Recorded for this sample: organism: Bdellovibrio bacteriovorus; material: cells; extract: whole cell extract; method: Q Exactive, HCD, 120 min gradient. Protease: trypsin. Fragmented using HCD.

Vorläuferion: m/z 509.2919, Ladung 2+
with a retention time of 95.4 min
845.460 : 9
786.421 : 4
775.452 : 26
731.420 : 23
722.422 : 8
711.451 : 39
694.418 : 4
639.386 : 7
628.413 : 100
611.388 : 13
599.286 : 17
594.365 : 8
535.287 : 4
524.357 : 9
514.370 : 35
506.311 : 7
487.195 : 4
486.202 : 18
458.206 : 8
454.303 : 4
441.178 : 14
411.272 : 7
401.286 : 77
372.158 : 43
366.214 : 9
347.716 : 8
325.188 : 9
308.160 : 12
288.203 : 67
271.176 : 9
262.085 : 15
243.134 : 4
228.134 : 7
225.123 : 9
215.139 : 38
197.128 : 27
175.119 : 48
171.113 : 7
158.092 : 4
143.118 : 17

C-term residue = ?
Residue: arginine (R).

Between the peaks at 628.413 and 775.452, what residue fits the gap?
gap=147.039; residue=methionine (M) with oxidation; residue mass=147.035

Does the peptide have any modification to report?
Yes, record oxidation on M3.

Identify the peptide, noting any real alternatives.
{"ELM(ox)NLILR": "very strong"}

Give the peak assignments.
ion	m/z
y1	175.119
y2	288.203
y3	401.286
y4	514.370
y5	628.413
y6	775.452
b2	243.134
y1-NH3	158.092
y2-NH3	271.176
y5-NH3	611.388
y6-CH4SO	711.451
b2-H2O	225.123
b3-H2O	372.158
b4-H2O	486.202
b5-H2O	599.286
a2	215.139
int(NL)	228.134
int(M(ox)N)	262.085
int(NLIL)	454.303

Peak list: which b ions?
b2.